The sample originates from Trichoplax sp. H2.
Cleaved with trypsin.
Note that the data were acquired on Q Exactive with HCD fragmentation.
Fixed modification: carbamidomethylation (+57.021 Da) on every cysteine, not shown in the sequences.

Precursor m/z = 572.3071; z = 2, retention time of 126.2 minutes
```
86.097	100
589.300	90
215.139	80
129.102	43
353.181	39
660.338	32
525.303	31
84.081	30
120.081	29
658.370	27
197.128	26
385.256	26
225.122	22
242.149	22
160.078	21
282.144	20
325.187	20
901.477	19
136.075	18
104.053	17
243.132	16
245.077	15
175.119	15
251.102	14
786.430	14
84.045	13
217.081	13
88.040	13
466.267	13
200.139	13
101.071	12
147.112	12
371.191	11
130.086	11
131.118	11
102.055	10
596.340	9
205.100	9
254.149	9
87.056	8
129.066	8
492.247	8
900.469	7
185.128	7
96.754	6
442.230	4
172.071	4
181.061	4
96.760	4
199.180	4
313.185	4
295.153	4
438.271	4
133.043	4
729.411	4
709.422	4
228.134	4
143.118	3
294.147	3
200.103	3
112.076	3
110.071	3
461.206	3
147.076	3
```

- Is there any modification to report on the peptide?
  Yes. Modification entry: oxidation on M10.

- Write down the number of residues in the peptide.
  Peptide length = 11 residues.

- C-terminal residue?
  Lysine [K].

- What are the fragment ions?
  147.112 (y1); 294.147 (y2); 492.247 (y4); 589.300 (y5); 295.153 (y5(2+)); 660.338 (y6); 901.477 (y9); 243.132 (b2); 371.191 (b4); 129.102 (y1-H2O); 130.086 (y1-NH3); 525.303 (y5-CH4SO); 596.340 (y6-CH4SO); 709.422 (y7-CH4SO); 225.122 (b2-H2O); 282.144 (b3-H2O); 353.181 (b4-H2O); 466.267 (b5-H2O); 102.055 (a1); 215.139 (a2); 101.071 (GA-CO internal); 129.066 (GA internal); 185.128 (AL internal); 242.149 (IGA internal); 313.185 (GALA internal); 84.045 (imm E-H2O); 84.081 (imm K-NH3); 86.097 (imm L/I); 104.053 (imm M)

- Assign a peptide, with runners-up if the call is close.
  EIGALAPPTM(ox)K (prob. 99%)
Probably mixed in: DENGACIPLR (2+), giving 175.119 (y1); 245.077 (b2); 385.256 (y3); 658.370 (y5); 786.430 (y7); 900.469 (y8)